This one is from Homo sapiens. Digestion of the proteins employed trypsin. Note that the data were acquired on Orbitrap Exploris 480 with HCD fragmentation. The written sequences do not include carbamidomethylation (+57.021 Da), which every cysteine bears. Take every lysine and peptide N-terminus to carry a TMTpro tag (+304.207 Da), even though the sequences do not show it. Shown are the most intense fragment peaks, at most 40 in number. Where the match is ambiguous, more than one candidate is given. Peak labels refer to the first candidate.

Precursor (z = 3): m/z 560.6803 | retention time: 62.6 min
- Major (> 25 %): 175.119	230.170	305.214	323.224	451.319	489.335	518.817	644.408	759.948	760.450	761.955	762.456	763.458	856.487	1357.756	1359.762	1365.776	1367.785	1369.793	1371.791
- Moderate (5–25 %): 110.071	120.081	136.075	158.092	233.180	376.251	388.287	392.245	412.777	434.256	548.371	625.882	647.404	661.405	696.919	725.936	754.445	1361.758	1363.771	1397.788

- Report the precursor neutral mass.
  1679.019 Da. Working: subtract the proton mass 1.00728 from the m/z, then multiply by 3.

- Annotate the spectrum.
  175.119: y1
644.408: y6
856.487: y8
392.245: b1
412.777: b2^2+
518.817: b4^2+
625.882: b6^2+
661.405: b7^2+
696.919: b8^2+
158.092: y1-NH3
305.214: cleaved tag

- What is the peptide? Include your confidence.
  1. SKPDLTAALR [0.99]